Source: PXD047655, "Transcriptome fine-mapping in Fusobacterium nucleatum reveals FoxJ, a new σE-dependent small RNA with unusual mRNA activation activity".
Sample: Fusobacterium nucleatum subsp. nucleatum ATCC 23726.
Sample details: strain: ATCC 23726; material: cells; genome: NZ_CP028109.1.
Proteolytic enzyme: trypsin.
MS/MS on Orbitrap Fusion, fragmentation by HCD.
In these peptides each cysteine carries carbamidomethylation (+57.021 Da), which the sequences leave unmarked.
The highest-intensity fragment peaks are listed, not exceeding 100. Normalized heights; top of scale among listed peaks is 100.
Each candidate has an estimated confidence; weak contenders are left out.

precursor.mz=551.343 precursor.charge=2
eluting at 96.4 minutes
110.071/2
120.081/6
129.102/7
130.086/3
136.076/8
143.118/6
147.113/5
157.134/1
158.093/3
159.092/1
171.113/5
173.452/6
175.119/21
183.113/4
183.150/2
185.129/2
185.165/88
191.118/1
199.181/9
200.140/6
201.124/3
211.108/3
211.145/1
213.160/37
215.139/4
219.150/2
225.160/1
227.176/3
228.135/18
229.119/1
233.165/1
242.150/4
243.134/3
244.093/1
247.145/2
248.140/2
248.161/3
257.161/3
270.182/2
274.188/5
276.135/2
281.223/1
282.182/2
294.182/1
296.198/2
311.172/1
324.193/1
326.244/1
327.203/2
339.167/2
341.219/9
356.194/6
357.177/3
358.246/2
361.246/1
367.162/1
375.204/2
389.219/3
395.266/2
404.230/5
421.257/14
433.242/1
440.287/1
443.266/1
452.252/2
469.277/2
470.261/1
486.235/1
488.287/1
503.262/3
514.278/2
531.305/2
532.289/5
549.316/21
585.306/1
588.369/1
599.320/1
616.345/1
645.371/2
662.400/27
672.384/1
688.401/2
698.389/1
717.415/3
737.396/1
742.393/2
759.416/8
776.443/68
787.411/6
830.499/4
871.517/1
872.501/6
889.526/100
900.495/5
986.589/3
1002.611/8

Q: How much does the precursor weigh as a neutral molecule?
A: 1100.671 Da [(m/z − 1.00728) × 2].

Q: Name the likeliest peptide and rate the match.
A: VIINLQFVR
Confidence in the match: secure, 99%

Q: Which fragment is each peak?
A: y1 +R 175.119, y2 +V 274.188, y3 +F 421.257, y4 +Q 549.316, y5 +L 662.400, y6 +N 776.443, y7 +I 889.526, y8 +I 1002.611, b2 +VI 213.160, b3 +I 326.244, b4 +N 440.287, y1-NH3 158.093, y2-NH3 257.161, y3-NH3 404.230, y4-H2O 531.305, y4-NH3 532.289, y5-NH3 645.371, y6-NH3 759.416, y7-NH3 872.501, a2 185.165, II-CO internal 199.181, IN-CO internal 200.140, FV-CO internal 219.150, II internal 227.176, IN internal 228.135, LQ internal 242.150, FV internal 247.145, QF-CO internal 248.140, QF internal 276.135, IIN internal 341.219, NLQ internal 356.194, QFV internal 375.204, LQF internal 389.219, INLQ internal 469.277, LQFV internal 488.287, NLQF internal 503.262, imm(F) 120.081

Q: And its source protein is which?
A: Uncharacterized protein (HMPREF0397_0641, D5RBQ6), residues 45 to 53.

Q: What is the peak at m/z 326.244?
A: The peak at m/z 326.244 is the ion b3, which here means the first 3 residues (VII), charge 1+.